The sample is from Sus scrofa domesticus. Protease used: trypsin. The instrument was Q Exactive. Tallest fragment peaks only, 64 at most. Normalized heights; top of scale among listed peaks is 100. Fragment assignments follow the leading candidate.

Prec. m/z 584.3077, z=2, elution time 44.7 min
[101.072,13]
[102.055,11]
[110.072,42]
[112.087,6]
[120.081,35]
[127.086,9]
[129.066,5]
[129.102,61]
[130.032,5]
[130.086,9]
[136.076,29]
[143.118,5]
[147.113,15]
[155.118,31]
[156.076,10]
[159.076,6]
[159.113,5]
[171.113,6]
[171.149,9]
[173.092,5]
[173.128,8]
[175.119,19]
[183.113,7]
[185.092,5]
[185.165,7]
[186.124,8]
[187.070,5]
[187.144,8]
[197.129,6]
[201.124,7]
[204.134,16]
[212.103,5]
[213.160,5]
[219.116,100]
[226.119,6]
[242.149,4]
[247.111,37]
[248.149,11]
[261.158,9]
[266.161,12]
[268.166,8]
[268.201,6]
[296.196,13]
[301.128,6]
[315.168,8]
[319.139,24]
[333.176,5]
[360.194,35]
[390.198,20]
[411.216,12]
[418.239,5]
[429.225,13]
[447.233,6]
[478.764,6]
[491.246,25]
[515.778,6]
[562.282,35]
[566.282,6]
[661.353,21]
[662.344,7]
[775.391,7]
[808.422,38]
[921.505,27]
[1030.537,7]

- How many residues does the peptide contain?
  11 amino acid residues.

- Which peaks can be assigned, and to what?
  147.113 is y1, 204.134 is y2, 333.176 is y3, 390.198 is y4, 491.246 is y5, 562.282 is y6, 661.353 is y7, 808.422 is y8, 921.505 is y9, 247.111 is b2, 360.194 is b3, 129.102 is y1-H2O, 130.086 is y1-NH3, 186.124 is y2-H2O, 315.168 is y3-H2O, 183.113 is b2-CH4SO, 296.196 is b3-CH4SO, 219.116 is a2, 143.118 is int VA-CO, 159.076 is int TG, 171.113 is int VA, 173.092 is int AT, 185.165 is int VI-CO, 187.070 is int GE, 213.160 is int VI, 261.158 is int IF, 102.055 is imm E, 120.081 is imm F

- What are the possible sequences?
  M[Oxidation]VIFVATGEGK
Estimated probability: 0.99

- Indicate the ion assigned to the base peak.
  m/z 219.116 is identified as a2, representing the first 2 residues (MV), charge 1+, minus CO.

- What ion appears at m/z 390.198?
  m/z: 390.198 | Ion: y4 | Description: the last 4 residues (GEGK), charge 1+